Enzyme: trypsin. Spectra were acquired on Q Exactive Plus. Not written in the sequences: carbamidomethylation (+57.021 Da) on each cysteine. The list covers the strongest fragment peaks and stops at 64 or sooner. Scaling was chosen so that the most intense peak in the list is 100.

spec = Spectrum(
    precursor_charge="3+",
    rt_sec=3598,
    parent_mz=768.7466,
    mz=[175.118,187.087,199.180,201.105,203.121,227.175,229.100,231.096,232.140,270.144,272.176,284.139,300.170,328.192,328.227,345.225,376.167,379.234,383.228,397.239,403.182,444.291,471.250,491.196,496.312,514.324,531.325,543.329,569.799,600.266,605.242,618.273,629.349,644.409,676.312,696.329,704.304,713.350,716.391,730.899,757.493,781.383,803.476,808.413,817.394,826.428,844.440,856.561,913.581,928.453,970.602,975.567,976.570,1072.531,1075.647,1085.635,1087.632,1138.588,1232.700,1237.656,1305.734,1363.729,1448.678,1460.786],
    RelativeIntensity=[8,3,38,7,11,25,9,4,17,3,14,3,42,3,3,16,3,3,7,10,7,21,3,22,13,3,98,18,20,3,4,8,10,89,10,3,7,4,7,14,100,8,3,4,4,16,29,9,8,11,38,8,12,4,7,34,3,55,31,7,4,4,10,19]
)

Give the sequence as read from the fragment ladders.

The precursor ion at m/z 768.7466 carries charge 3+, so its neutral mass is 2303.218 Da.

The y ions, taken from the C-terminus, build up from water plus a proton (19.018):
y1 175.118: +156.100 = R
y2 232.140: +57.022 = G
y3 345.225: +113.085 = L/I
y4 444.291: +99.066 = V
y5 531.325: +87.034 = S
y6 644.409: +113.084 = L/I
y7 757.493: +113.084 = L/I
y8 856.561: +99.068 = V
y9 913.581: +57.020 = G
y10 970.602: +57.021 = G
y11 1085.635: +115.033 = D
y12 1232.700: +147.065 = F
y13 1363.729: +131.029 = M
y14 1460.786: +97.057 = P
Last y ion to whole peptide (MH+): 843.44 = a stretch that the mass alone does not identify

b series, read from the N-terminus, beginning at a proton (1.007):
b2 227.175: +226.168 = maybe L/I + L/I
b3 328.227: +101.052 = T
b? 514.324: +186.097 = a gap that may be W, or S + V (this step gives no order)
b? 629.349: +115.025 = D
b? 716.391: +87.042 = S
b? 844.440: +128.049 = Q
b? 1072.531: +228.091 = a gap that may be M + P, or N + N (this step gives no order)
b? 1448.678: +376.147 = a stretch that the mass alone does not identify

From these steps alone: (226.168 Da)T(186.097 Da)DSQPMFDGGVLLSVLGR. Each L may be isoleucine.

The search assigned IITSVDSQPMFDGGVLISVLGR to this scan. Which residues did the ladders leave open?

II weighs 226.168, for the gap of 226.168.
SV weighs 186.100, for the gap of 186.097.
The peptide's calculated mass is 2303.220 Da.

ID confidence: very high
Marked peaks:
175.118,y1
232.140,y2
345.225,y3
444.291,y4
531.325,y5
644.409,y6
757.493,y7
856.561,y8
913.581,y9
970.602,y10
1085.635,y11
1232.700,y12
1363.729,y13
1460.786,y14
730.899,y14(2+)
227.175,b2
328.227,b3
514.324,b5
629.349,b6
716.391,b7
844.440,b8
1072.531,b10
1448.678,b14
397.239,b4-H2O
496.312,b5-H2O
826.428,b8-H2O
199.180,a2
201.105,int PM-CO
229.100,int PM
376.167,int PMF
403.182,int TSVD
491.196,int PMFD
605.242,int PMFDGG